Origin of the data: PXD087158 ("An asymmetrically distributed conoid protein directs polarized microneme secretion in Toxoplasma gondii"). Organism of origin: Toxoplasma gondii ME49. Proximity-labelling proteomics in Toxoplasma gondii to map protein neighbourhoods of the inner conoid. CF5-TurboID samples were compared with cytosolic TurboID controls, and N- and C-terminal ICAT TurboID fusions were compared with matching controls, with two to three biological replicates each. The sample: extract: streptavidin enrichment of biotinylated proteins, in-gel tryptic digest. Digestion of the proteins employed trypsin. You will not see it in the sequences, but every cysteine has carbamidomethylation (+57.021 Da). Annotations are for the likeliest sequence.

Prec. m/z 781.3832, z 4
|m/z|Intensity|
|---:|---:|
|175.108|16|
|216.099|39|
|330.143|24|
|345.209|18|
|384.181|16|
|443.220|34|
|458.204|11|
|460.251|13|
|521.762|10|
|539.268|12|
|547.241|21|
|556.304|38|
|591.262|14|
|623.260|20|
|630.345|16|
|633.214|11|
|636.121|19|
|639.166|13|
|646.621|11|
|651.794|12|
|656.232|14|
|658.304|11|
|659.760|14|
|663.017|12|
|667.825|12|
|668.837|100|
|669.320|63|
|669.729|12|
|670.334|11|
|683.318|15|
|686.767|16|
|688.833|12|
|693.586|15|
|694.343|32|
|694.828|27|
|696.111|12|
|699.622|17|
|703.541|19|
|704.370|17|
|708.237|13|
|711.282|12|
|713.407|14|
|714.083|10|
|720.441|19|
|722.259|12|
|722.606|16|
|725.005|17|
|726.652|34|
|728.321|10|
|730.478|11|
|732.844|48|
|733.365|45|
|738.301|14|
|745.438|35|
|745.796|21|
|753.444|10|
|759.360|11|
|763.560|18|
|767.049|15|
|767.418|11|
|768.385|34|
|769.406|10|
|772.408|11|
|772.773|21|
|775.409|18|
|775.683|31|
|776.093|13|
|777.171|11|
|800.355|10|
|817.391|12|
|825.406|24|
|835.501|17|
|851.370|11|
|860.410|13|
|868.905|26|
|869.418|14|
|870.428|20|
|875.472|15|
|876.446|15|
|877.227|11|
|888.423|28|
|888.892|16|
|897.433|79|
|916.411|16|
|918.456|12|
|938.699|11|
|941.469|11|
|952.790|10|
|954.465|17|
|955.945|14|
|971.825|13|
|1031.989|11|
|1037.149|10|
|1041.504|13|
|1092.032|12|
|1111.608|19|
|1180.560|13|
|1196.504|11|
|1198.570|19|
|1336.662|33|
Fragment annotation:
y_13²⁺: 668.837
y_19²⁺: 897.433
b_2: 216.099
b_5: 556.304
b_4: 443.220
y_16²⁺: 768.385
y_13: 1336.662
y_22³⁺: 694.343
y_19-H2O²⁺: 888.423
b_3: 330.143
y_17²⁺: 825.406
b_9: 870.428
b_13-H2O: 1198.570
y_4: 460.251
y_18-NH3²⁺: 860.410
prec³⁺: 1041.504
b_10: 941.469
y_7: 767.418
y_22-H2O²⁺: 1031.989
Peptide: SQNLLGDAAATSSLGSNAGAPQGTGEHAVDVAR
Reliability: highly likely, 90%
Other possibilities: none close
Modified residues: none
Formula: C127H208N42O50
Monoisotopic mass: 3121.5024 Da
Protein match: RNA recognition motif-containing protein (TGME49_291950, S8GI31)
Position in protein: 98-130
Observed mass: 3121.504 Da